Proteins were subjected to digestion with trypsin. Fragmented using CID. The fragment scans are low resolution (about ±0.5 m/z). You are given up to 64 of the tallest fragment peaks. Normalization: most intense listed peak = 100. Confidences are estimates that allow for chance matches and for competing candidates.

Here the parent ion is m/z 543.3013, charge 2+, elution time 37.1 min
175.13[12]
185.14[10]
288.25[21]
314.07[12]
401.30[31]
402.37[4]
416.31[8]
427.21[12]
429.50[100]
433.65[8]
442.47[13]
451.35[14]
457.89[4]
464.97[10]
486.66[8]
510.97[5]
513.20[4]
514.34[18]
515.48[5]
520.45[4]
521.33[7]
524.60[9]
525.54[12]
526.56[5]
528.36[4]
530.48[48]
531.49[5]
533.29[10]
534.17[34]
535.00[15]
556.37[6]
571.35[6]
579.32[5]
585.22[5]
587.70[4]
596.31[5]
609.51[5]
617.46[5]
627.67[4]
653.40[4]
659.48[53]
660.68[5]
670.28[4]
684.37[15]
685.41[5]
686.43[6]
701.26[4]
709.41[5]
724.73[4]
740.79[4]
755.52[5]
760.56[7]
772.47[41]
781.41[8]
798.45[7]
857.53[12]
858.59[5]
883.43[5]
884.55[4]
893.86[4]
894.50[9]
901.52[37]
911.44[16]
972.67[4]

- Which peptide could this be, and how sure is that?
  {"LAELENQIR": "near certain"}

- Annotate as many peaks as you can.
  - y1, 175.13
- y2, 288.25
- y3, 416.31
- y4, 530.48
- y5, 659.48
- y6, 772.47
- y7, 901.52
- y7++, 451.35
- y8, 972.67
- b2, 185.14
- b3, 314.07
- b4, 427.21
- b5, 556.37
- b6, 670.28
- b7, 798.45
- b8, 911.44
- y6-NH3, 755.52
- y7-H2O++, 442.47
- b6-NH3, 653.40
- b7-NH3, 781.41
- b8-NH3, 894.50
- a5, 528.36
- prec-H2O++, 534.17
- y4 isotope, 531.49

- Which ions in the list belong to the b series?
  b2, b3, b4, b5, b6, b7 and b8.

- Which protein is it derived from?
  Myosin heavy chain, non-muscle (CGI_10008717, K1QXX7), residues 1565 to 1573 (other genes whose proteins hold it: 2).

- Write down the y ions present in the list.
  y1, y2, y3, y4, y5, y6, y7 and y8.